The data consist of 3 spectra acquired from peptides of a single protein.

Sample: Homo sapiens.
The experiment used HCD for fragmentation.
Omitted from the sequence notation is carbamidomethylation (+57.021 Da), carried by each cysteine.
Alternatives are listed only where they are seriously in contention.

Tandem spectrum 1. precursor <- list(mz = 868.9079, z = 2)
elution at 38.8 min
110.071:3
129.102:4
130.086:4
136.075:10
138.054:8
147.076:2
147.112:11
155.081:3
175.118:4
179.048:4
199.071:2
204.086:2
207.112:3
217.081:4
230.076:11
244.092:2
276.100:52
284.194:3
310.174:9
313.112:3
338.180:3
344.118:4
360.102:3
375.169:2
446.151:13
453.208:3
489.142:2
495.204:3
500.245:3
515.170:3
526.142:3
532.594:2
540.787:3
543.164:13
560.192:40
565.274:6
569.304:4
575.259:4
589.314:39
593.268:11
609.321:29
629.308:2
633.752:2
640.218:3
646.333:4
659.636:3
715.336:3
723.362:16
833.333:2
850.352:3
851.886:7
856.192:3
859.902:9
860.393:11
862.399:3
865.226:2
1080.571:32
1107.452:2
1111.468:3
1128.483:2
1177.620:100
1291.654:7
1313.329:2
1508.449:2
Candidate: DTNDNPPIFNPTTYK
Confidence: firm, 99%
Next best: nothing close
Marked peaks: 129.102 -> y1-H2O, 130.086 -> y1-NH3, 136.075 -> imm(Y), 147.112 -> y1, 199.071 -> b2-H2O, 217.081 -> b2, 230.076 -> internal ND, 310.174 -> y2, 313.112 -> b3-H2O, 344.118 -> internal NDN, 446.151 -> b4, 540.787 -> y9++, 543.164 -> b5-NH3, 560.192 -> b5, 569.304 -> internal PPIFN, 589.314 -> y10++, 609.321 -> y5, 640.218 -> b6-NH3, 646.333 -> y11++, 723.362 -> y6, 850.352 -> b8-NH3, 859.902 -> parent-H2O++, 860.393 -> parent-NH3++, 1080.571 -> y9, 1111.468 -> b10-NH3, 1128.483 -> b10, 1177.620 -> y10, 1291.654 -> y11

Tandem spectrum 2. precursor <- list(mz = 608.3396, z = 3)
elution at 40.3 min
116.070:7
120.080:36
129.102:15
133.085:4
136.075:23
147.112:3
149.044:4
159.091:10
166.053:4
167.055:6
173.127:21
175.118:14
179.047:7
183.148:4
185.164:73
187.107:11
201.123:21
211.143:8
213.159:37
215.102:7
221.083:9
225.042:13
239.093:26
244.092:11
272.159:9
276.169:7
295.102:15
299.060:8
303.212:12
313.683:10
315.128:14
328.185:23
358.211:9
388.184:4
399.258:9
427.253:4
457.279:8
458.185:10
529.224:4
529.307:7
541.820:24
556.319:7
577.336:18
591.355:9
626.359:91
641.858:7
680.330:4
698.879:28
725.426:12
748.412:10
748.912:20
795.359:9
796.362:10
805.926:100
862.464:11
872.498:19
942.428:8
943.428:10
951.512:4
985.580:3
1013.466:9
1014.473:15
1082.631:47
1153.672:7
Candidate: VLDVNEAPIFVPPEKR
Confidence: firm, 99%
Next best: nothing close
Marked peaks: 120.080 -> imm(F), 175.118 -> y1, 183.148 -> internal PI-CO, 185.164 -> a2, 187.107 -> internal DV-CO, 211.143 -> internal PI, 213.159 -> b2, 215.102 -> internal DV, 244.092 -> internal NE, 303.212 -> y2, 313.683 -> y5++, 315.128 -> internal NEA, 328.185 -> b3, 358.211 -> internal PIF, 399.258 -> a4, 427.253 -> b4, 457.279 -> internal PIFV, 458.185 -> internal DVNE, 529.307 -> y4, 541.820 -> y9++, 577.336 -> y10++, 626.359 -> y5, 641.858 -> y11++, 698.879 -> y12++, 725.426 -> y6, 748.412 -> y13++, 805.926 -> y14++, 862.464 -> y15++, 872.498 -> y7, 951.512 -> b9, 985.580 -> y8, 1082.631 -> y9, 1153.672 -> y10

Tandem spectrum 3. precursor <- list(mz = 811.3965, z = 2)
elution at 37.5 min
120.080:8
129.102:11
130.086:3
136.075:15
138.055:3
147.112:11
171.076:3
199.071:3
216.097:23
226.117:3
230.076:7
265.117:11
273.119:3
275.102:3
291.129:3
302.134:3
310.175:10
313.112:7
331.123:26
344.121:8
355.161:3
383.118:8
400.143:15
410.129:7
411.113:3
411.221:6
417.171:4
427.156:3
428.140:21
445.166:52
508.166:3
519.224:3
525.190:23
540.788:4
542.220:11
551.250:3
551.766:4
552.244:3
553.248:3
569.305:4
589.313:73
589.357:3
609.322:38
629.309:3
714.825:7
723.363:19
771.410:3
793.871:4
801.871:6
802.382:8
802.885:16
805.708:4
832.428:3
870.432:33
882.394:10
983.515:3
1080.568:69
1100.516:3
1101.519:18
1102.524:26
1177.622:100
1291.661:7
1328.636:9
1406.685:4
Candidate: TNDNPPIFNPTTYK
Confidence: firm, 99%
Next best: nothing close
Marked peaks: 120.080 -> imm(F), 129.102 -> y1-H2O, 130.086 -> y1-NH3, 136.075 -> imm(Y), 147.112 -> y1, 199.071 -> b2-NH3, 216.097 -> b2, 230.076 -> internal ND, 265.117 -> internal TY, 310.175 -> y2, 313.112 -> b3-H2O, 331.123 -> b3, 344.121 -> internal NDN, 411.221 -> y3, 417.171 -> a4, 427.156 -> b4-H2O, 428.140 -> b4-NH3, 445.166 -> b4, 525.190 -> b5-NH3, 540.788 -> y9++, 542.220 -> b5, 569.305 -> internal PPIFN, 589.313 -> y10++, 609.322 -> y5, 723.363 -> y6, 802.382 -> parent-H2O++, 802.885 -> parent-NH3++, 870.432 -> y7, 882.394 -> b8-NH3, 983.515 -> y8, 1080.568 -> y9, 1177.622 -> y10, 1291.661 -> y11, 1406.685 -> y12

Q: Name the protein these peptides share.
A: Cadherin-1 (CDH1, P12830).

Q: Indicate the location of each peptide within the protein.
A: DTNDNPPIFNPTTYK (367-381), TNDNPPIFNPTTYK (368-381), VLDVNEAPIFVPPEKR (477-492).

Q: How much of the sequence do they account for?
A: The coverage comes to 31 of 882 residues, or 4%.